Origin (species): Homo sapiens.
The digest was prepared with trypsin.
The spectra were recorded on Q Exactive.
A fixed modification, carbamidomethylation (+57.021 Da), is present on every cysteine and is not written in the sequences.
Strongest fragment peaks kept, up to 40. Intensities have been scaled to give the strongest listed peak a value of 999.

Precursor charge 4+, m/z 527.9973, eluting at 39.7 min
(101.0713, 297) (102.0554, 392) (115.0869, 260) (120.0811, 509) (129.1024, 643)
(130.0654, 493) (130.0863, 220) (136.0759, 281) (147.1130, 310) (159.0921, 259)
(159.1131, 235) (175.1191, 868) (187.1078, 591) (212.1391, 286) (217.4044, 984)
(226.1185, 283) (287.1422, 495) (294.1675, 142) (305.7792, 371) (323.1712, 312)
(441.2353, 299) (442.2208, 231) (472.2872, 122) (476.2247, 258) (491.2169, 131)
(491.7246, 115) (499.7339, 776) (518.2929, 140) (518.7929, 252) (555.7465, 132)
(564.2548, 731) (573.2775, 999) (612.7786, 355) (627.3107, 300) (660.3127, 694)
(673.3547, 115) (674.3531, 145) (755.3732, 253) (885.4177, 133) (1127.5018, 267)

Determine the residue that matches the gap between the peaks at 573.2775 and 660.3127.
Delta = 87.0352; match: serine (S) (residue mass 87.0320).

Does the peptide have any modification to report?
No reportable modification.

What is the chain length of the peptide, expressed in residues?
It has 16 residues.

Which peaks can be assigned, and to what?
y1: 175.1191
y3: 476.2247
y4: 573.2775
y4^2: 287.1422
y5: 660.3127
y7: 885.4177
b2: 294.1675
b3: 441.2353
b4: 627.3107
b5: 755.3732
b6^2: 442.2208
b7^2: 499.7339
b8: 1127.5018
b8^2: 564.2548
b9^2: 612.7786
b7-NH3^2: 491.2169
b8-NH3^2: 555.7465
internal PQ: 226.1185
internal PPQ: 323.1712
immonium Q: 101.0713
immonium E: 102.0554
immonium F: 120.0811
immonium W: 159.0921

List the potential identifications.
RHFWQQDEPPQSPWDR 99%